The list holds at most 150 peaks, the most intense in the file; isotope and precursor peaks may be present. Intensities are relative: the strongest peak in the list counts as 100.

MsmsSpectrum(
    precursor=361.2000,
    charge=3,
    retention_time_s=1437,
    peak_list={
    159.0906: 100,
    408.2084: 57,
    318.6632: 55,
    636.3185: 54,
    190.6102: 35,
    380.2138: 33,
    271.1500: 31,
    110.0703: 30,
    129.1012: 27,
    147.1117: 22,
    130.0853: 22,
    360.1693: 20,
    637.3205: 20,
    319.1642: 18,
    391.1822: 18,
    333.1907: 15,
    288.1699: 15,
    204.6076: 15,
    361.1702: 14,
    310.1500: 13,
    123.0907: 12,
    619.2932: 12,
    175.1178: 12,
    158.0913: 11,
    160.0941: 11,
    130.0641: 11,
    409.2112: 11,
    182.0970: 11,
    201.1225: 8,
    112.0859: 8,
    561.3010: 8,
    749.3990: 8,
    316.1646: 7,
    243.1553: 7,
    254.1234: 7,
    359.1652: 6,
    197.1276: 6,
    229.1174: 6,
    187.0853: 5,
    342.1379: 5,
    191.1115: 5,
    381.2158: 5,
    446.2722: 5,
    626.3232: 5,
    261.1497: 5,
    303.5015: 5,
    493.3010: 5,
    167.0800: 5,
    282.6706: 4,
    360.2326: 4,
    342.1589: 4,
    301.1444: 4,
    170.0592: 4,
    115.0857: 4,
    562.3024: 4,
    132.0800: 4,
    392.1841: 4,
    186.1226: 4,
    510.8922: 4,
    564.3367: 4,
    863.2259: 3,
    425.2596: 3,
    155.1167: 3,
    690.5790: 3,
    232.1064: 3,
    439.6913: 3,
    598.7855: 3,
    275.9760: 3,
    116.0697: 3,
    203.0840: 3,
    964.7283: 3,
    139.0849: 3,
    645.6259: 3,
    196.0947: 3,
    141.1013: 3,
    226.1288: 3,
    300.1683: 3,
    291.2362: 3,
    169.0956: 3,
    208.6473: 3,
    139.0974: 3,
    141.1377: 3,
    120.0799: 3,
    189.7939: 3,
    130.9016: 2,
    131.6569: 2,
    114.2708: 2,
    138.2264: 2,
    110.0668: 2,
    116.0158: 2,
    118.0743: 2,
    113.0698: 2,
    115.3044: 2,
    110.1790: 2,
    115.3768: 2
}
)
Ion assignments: y(1) +K (147.11), y(2) +W (333.19), y(3) +L (446.27), y(4) +D (561.30), b(2) +RN (271.15), b(3) +H (408.21), b(3)++ (204.61), b(4)++ +L (261.15), b(5) +D (636.32), b(5)++ (318.66), b(6) +L (749.40), y(1)-H2O (129.10), y(1)-NH3 (130.09), y(2)-NH3 (316.16), b(2)-NH3 (254.12), b(3)-NH3 (391.18), b(3)-NH3++ (196.09), b(5)-NH3 (619.29), b(5)-NH3++ (310.15), a(2) (243.16), a(3) (380.21), int. LD-CO (201.12), int. LD (229.12), int. LW (300.17), imm(H) (110.07), imm(R-NH3) (112.09), imm(W) (159.09), imm(W) isotope (160.09), b(5)++ isotope (319.16), a(3) isotope (381.22), b(3)-NH3 isotope (392.18), b(3) isotope (409.21), y(4) isotope (562.30), b(5) isotope (637.32)
Top candidate: RNHLDLWK
How sure: 0.99
PTMs: none | Cleavages seen: 6 of 7 | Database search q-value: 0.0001 | Taxon: Flavobacterium johnsoniae

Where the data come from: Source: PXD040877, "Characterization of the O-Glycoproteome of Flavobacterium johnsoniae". Sample species: Flavobacterium johnsoniae UW101. Sample details: strain: UW101; material: soluble fraction; extract: SDS-PAGE gel bands, trypsin digest. The digest was prepared with trypsin. The instrument was Orbitrap Fusion Lumos.